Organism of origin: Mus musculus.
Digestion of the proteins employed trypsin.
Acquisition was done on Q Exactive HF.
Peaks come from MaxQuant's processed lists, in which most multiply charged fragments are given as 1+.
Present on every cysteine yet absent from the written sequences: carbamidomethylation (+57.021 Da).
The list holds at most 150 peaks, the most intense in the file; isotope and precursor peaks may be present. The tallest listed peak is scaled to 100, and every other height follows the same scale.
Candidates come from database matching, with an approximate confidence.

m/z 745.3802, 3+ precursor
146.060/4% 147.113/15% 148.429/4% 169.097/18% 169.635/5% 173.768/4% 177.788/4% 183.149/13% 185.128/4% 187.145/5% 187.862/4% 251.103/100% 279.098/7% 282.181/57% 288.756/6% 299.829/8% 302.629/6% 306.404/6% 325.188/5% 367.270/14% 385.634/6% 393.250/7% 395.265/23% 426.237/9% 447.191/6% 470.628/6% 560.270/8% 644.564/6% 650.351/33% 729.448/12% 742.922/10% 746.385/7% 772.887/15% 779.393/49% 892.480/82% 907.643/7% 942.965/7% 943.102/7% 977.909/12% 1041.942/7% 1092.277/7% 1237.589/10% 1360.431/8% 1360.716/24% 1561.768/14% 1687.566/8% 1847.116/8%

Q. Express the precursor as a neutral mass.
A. 2233.119 Da; that is (m/z − 1.00728) times 3.

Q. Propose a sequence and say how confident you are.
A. DYPALLPLNESELEEQFVK, firm

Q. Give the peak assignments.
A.
* 147.113 = y1
* 169.097 = internal PA
* 185.128 = internal AL
* 251.103 = a2
* 279.098 = b2
* 282.181 = internal PAL
* 325.188 = internal PLN
* 393.250 = y3
* 395.265 = internal PALL
* 447.191 = b4
* 560.270 = b5
* 650.351 = y5
* 779.393 = y6
* 892.480 = y7
* 1237.589 = y10
* 1561.768 = y13